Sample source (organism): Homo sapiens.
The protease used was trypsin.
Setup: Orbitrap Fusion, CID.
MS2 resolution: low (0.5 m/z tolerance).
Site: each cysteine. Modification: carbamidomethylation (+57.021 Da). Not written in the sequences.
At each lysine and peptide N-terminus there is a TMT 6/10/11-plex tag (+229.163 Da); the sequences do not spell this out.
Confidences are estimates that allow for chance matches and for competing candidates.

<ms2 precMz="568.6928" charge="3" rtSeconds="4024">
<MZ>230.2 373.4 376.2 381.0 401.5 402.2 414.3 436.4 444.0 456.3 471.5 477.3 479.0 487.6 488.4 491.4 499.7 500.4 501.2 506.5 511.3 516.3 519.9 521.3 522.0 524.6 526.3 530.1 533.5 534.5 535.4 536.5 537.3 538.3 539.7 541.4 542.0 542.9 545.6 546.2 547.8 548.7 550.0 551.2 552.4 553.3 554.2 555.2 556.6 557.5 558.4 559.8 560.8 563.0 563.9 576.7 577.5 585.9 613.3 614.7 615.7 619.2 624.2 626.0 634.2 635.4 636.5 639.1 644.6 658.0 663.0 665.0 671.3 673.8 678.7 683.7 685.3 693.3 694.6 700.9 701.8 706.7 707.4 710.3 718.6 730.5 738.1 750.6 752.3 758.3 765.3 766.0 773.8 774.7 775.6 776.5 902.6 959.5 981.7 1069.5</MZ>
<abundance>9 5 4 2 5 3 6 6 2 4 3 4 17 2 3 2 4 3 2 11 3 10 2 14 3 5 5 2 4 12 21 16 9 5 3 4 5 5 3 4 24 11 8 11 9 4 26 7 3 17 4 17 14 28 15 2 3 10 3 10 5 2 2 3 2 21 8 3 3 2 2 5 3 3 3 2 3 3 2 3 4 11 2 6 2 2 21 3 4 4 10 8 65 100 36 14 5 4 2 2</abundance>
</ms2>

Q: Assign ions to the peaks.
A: 477.3 y2 | 534.5 y3 | 635.4 y4 | 902.6 y7 | 959.5 y8 | 479.0 b6^2 | 535.4 b7^2 | 585.9 b8^2 | 614.7 b9^2 | 516.3 y3-18 | 563.0 prec-18^3 | 636.5 y4 13C

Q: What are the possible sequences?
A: GTKGPGITGTK - 98%

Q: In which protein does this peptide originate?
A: RNA-binding protein 10 (RBM10, P98175), residues 462 to 472.

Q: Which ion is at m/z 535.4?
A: It is b7^2 at m/z 535.4: the first 7 residues (GTKGPGI), charge 2+.